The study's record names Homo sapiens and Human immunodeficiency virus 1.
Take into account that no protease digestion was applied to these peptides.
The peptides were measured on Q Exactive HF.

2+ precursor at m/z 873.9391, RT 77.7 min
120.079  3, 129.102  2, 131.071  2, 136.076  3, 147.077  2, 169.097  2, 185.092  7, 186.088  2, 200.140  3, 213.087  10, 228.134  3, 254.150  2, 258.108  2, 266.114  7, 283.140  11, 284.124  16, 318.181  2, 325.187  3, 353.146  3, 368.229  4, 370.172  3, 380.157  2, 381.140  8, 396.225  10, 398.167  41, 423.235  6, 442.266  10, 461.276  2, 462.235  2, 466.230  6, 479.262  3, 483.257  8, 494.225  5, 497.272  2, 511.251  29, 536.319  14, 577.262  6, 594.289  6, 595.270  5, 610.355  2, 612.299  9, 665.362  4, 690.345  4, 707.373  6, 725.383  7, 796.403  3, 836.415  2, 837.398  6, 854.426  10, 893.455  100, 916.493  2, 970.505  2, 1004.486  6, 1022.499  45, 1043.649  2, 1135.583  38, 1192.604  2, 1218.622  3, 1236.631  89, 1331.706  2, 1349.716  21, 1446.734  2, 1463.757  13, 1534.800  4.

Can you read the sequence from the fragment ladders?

The precursor sits at m/z 873.9391 with charge 2+, so the neutral mass is 1745.864 Da.

y series, read from the C-terminus, beginning at water plus a proton (19.018):
y 423.235: +404.217 = an unresolved gap
y 536.319: +113.084 = L/I
y 665.362: +129.043 = E
y 796.403: +131.041 = M
y 893.455: +97.052 = P
y 1022.499: +129.044 = E
y 1135.583: +113.084 = L/I
y 1236.631: +101.048 = T
y 1349.716: +113.085 = L/I
y 1463.757: +114.041 = N
y 1534.800: +71.043 = A
The gap from the last y ion to the whole peptide (MH+) is 212.07, which corresponds to perhaps D + P (order unknown)

Reading the b ions from the N-terminus, with a proton (1.007) as the start:
b2 213.087: +212.080 = perhaps D + P (order unknown)
b3 284.124: +71.037 = A
b4 398.167: +114.043 = N
b5 511.251: +113.084 = L/I
b6 612.299: +101.048 = T
b7 725.383: +113.084 = L/I
b8 854.426: +129.043 = E

The steps fix [212.080]ANLTLEPMEL[404.217], where a mass stands for residues that they leave open. I and L are not distinguished.

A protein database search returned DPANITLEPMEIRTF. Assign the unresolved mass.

DP accounts for the 212.080 gap (calc. 212.080).
RTF accounts for the 404.217 gap (calc. 404.217).
Peptide mass: 1745.866 Da (calculated).

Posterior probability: 99%
Peak labels:
120.079 F immonium
169.097 int PA
185.092 a2
186.088 int AN
200.140 int NI-CO
213.087 b2
228.134 int NI
266.114 b3-H2O
283.140 int PAN
284.124 b3
370.172 a4
380.157 b4-H2O
381.140 b4-NH3
396.225 int PANI
398.167 b4
423.235 y3
442.266 int NITL
483.257 a5
494.225 b5-NH3
497.272 int PANIT
511.251 b5
536.319 y4
594.289 b6-H2O
595.270 b6-NH3
610.355 int PANITL
612.299 b6
665.362 y5
707.373 b7-H2O
725.383 b7
796.403 y6
836.415 b8-H2O
837.398 b8-NH3
854.426 b8
893.455 y7
1004.486 y8-H2O
1022.499 y8
1135.583 y9
1218.622 y10-H2O
1236.631 y10
1331.706 y11-H2O
1349.716 y11
1446.734 y12-NH3
1463.757 y12
1534.800 y13